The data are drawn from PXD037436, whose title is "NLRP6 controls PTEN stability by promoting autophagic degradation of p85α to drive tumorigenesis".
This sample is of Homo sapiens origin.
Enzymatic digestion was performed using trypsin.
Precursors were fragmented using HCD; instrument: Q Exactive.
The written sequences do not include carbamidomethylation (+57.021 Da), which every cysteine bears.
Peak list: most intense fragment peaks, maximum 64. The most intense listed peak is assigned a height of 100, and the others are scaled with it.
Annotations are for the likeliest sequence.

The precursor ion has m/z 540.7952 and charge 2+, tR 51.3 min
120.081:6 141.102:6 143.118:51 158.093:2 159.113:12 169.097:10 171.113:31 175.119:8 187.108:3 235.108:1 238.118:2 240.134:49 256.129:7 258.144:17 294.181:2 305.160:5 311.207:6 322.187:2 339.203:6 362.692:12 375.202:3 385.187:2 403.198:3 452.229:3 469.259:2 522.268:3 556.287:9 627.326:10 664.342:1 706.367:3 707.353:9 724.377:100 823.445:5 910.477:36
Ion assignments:
y1 +R 175.119
y2 +F 322.187
y3 +F 469.259
y4 +S 556.287
y5 +A 627.326
y6 +P 724.377
y6²⁺ 362.692
y7 +V 823.445
y8 +S 910.477
b2 +AV 171.113
b3 +S 258.144
y1-NH3 158.093
y2-NH3 305.160
y3-NH3 452.229
y6-H2O 706.367
y6-NH3 707.353
b3-H2O 240.134
b4-H2O 339.203
a2 143.118
PA-CO internal 141.102
VS-CO internal 159.113
PA internal 169.097
VS internal 187.108
SF internal 235.108
PAS-H2O internal 238.118
PAS internal 256.129
PASF internal 403.198
imm. F 120.081
Putative peptide: AVSVPASFFR
Certainty: very high, 99%
Chemical formula: C51H77N13O13
Calculated monoisotopic mass: 1079.5764 Da
Precursor mass error: -0.5 ppm
Matched intensity: 96%
Backbone bonds with an ion: 8 of 9
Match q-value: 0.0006
Taxon: Homo sapiens
Observed mass: 1079.576 Da